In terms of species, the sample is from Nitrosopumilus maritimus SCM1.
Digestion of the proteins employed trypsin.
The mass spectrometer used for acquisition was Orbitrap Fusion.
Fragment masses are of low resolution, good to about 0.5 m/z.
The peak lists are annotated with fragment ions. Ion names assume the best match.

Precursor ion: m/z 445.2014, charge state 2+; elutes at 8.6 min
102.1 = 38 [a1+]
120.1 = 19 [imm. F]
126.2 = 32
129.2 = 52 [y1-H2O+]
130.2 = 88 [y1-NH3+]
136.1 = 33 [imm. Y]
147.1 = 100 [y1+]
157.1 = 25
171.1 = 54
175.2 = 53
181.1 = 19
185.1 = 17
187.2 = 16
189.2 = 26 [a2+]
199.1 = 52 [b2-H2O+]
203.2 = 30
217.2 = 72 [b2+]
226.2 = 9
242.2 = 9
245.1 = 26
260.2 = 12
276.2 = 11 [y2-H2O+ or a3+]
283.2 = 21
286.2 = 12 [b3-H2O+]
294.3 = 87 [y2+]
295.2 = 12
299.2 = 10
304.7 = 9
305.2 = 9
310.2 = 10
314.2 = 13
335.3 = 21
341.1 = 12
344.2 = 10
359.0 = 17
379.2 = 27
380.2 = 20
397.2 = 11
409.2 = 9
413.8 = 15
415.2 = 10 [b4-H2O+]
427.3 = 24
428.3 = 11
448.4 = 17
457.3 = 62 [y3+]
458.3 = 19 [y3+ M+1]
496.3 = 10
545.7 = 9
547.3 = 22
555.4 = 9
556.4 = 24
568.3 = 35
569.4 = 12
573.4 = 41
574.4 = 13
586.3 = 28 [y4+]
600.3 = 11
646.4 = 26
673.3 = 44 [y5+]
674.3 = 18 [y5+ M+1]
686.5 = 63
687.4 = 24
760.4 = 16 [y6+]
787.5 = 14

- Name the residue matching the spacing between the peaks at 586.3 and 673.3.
  Gap of 87.0 observed, consistent with residue mass 87.0 for serine (S).

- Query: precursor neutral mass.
  (m/z − 1.00728) × 2 = 888.388 Da.

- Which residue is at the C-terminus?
  Lysine [K].

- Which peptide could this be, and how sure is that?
  ESSEYFK
Match confidence: 0.99
Competing matches: none in contention

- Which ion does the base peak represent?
  m/z 147.1 is assigned as y1+, that is, the last residue (K), charge 1+.

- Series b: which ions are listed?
  b2.

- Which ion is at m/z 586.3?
  The ion observed at m/z 586.3 is y4+. It represents the last 4 residues (EYFK), charge 1+.